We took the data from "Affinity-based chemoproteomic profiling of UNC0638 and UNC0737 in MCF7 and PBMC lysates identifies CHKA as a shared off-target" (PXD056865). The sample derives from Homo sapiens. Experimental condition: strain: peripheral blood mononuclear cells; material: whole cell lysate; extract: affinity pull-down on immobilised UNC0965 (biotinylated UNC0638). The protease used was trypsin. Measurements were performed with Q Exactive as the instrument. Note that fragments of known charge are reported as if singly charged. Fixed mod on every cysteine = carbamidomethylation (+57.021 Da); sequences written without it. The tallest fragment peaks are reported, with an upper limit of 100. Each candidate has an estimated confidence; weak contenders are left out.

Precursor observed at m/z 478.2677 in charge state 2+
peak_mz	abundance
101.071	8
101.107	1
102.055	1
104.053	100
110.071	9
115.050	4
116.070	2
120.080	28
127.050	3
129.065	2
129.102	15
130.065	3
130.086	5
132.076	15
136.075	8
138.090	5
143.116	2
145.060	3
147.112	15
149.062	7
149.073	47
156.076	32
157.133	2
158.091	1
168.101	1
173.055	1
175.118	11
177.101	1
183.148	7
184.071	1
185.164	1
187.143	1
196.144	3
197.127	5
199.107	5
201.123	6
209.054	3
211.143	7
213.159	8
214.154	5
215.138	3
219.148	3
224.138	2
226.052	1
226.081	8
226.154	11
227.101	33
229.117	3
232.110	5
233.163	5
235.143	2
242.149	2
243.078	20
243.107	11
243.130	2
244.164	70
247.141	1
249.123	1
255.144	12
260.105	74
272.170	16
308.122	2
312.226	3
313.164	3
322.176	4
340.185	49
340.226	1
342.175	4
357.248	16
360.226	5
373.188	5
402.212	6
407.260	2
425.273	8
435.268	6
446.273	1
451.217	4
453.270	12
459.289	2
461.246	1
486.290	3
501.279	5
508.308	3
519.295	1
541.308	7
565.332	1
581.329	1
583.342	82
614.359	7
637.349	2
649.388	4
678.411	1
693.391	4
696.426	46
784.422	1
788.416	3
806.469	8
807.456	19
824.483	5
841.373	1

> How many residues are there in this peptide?
8 residues in total.

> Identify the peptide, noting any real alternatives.
1. MQLPELPK (99%)

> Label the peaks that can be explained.
101.071: imm Q, 101.107: imm K, 102.055: imm E, 104.053: imm M, 129.102: y(1)-H2O+, 130.086: y(1)-NH3+, 147.112: y(1)+, 183.148: internal LP-CO, 199.107: internal PE-CO, 211.143: internal LP, 214.154: internal QL-CO, 215.138: internal EL-CO, 226.154: y(2)-H2O+, 227.101: internal PE, 232.110: a(2)+, 242.149: internal QL, 243.078: b(2)-NH3+, 243.130: internal EL, 244.164: y(2)+, 260.105: b(2)+, 322.176: internal LPE-H2O, 340.185: internal LPE, 357.248: y(3)+, 373.188: b(3)+, 453.270: internal LPEL, 486.290: y(4)+, 565.332: y(5)-H2O+, 583.342: y(5)+, 678.411: y(6)-H2O+, 696.426: y(6)+, 806.469: y(7)-H2O+, 807.456: y(7)-NH3+, 824.483: y(7)+